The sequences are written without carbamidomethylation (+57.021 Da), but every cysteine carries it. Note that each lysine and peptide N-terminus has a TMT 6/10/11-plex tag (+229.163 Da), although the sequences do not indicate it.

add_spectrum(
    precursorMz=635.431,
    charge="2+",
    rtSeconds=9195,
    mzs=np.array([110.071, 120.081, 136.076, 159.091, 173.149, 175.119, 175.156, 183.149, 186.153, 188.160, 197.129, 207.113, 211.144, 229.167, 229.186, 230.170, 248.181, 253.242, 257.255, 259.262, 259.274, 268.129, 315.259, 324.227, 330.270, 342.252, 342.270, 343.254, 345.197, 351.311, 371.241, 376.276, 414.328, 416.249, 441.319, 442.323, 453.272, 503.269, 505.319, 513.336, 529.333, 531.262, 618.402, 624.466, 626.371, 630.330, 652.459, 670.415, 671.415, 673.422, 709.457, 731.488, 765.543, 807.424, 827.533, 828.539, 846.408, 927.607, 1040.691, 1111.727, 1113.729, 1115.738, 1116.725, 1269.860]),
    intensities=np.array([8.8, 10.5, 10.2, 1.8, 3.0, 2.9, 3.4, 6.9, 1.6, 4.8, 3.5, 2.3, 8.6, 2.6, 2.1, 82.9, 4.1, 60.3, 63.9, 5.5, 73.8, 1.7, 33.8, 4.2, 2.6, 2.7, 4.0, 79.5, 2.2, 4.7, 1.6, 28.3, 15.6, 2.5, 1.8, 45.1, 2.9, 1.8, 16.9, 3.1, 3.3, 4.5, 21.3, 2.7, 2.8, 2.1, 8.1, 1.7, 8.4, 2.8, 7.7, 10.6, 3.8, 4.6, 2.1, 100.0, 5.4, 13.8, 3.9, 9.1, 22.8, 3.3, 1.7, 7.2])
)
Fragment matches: 376.276 -> y1 | 505.319 -> y2 | 618.402 -> y3 | 731.488 -> y4 | 828.539 -> y5 | 927.607 -> y6 | 343.254 -> b1 | 442.323 -> b2 | 652.459 -> b4 | 765.543 -> b5 | 315.259 -> a1 | 414.328 -> a2 | 624.466 -> a4 | 1269.860 -> precursor | 183.149 -> internal PI-CO | 197.129 -> internal VP | 211.144 -> internal PI | 324.227 -> internal PIL | 453.272 -> internal PILE | 230.170 -> cleaved tag
Rank 1: LVPILEK
Assignment confidence: moderate
Measured neutral mass: 1268.847 Da

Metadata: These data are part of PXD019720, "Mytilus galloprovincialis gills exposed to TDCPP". Species sampled: Mytilus galloprovincialis. Sample details: run type: fraction series; material: gills; mixed conditions: control, solvent control (acetone) and TDCPP 10 µg/L at 7 and 28 days; extract: high pH reversed-phase peptide fraction; fraction: fraction 7. Cleavage enzyme: trypsin. Which instrument? LTQ Orbitrap Elite.